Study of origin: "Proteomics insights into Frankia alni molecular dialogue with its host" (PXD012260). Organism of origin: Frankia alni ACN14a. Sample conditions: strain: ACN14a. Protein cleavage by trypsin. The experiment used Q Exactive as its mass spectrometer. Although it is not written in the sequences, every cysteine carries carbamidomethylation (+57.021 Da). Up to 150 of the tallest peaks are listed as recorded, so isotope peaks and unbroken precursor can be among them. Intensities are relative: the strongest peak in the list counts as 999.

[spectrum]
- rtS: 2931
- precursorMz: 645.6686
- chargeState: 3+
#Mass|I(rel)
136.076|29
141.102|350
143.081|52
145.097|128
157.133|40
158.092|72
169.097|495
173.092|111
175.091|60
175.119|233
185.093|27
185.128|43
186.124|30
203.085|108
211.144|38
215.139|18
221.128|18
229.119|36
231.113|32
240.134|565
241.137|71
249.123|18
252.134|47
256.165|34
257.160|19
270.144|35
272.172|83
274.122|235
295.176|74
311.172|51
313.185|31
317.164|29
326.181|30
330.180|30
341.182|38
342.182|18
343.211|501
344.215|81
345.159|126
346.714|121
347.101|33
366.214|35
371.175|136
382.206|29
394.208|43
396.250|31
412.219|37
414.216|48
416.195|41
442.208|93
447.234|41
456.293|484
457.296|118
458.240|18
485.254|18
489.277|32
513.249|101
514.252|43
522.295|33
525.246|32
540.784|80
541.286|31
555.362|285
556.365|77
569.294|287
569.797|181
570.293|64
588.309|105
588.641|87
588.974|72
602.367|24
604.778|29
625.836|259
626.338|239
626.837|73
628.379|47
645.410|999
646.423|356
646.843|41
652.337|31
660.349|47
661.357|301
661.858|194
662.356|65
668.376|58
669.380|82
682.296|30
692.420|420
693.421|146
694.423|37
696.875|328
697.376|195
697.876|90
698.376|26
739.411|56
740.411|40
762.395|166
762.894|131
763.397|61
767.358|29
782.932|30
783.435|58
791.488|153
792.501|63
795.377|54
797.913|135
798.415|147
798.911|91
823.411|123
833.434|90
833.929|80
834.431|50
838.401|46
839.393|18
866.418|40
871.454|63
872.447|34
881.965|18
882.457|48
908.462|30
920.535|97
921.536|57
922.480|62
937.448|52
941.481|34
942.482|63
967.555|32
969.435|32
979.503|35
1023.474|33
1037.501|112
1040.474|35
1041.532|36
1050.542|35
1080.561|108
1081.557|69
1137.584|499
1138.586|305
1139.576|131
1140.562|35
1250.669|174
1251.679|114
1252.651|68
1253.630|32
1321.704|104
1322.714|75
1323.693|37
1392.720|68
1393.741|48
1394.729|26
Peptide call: ATPAAMAALGCEVHVLPAR (99%)
Formula: C83H139N25O24S2
Calculated mass: 1933.9866 Da
Precursor mass error: -1.4 ppm
Intensity explained: 72%
Order not shown by the fragments: A1-T2, P17-A18
Fragment annotation:
| m/z | ion |
|---|---|
| 141.102 | internal PA-CO |
| 143.081 | internal AA |
| 145.097 | a2 |
| 157.133 | internal AL-CO |
| 158.092 | y1-NH3 |
| 169.097 | internal PA |
| 173.092 | b2 |
| 175.091 | internal AM-CO |
| 175.119 | y1 |
| 185.128 | internal AL |
| 203.085 | internal AM |
| 211.144 | internal LP |
| 229.119 | internal EV |
| 240.134 | internal PAA |
| 241.137 | internal PAA iso1 |
| 252.134 | b3-H2O |
| 256.165 | internal AAL |
| 270.144 | b3 |
| 274.122 | internal AAM |
| 313.185 | a4 |
| 326.181 | y3-NH3 |
| 341.182 | b4 |
| 342.182 | b4 iso1 |
| 343.211 | y3 |
| 344.215 | y3 iso1 |
| 345.159 | internal AAMA |
| 346.714 | y6++ |
| 347.101 | internal GCE |
| 371.175 | internal PAAM |
| 394.208 | b5-H2O |
| 396.250 | y7++ |
| 412.219 | b5 |
| 442.208 | internal PAAMA |
| 456.293 | y4 |
| 457.296 | y4 iso1 |
| 513.249 | internal PAAMAA |
| 514.252 | internal PAAMAA iso1 |
| 525.246 | b6-H2O |
| 540.784 | y9++ |
| 541.286 | y9++ iso1 |
| 555.362 | y5 |
| 556.365 | y5 iso1 |
| 569.294 | y10++ |
| 569.797 | y10++ iso1 |
| 588.309 | y17+++ |
| 588.641 | y17+++ iso1 |
| 588.974 | y17+++ iso2 |
| 625.836 | y11++ |
| 626.338 | y11++ iso1 |
| 626.837 | y11++ iso2 |
| 661.357 | y12++ |
| 661.858 | y12++ iso1 |
| 662.356 | y12++ iso2 |
| 692.420 | y6 |
| 693.421 | y6 iso1 |
| 694.423 | y6 iso2 |
| 696.875 | y13++ |
| 697.376 | y13++ iso1 |
| 697.876 | y13++ iso2 |
| 698.376 | y13++ iso3 |
| 762.395 | y14++ |
| 762.894 | y14++ iso1 |
| 763.397 | y14++ iso2 |
| 791.488 | y7 |
| 797.913 | y15++ |
| 798.415 | b9 |
| 833.434 | y16++ |
| 833.929 | y16++ iso1 |
| 834.431 | y16++ iso2 |
| 881.965 | y17++ |
| 920.535 | y8 |
| 921.536 | y8 iso1 |
| 1080.561 | y9 |
| 1081.557 | y9 iso1 |
| 1137.584 | y10 |
| 1138.586 | y10 iso1 |
| 1250.669 | y11 |
| 1251.679 | y11 iso1 |
| 1321.704 | y12 |
| 1322.714 | y12 iso1 |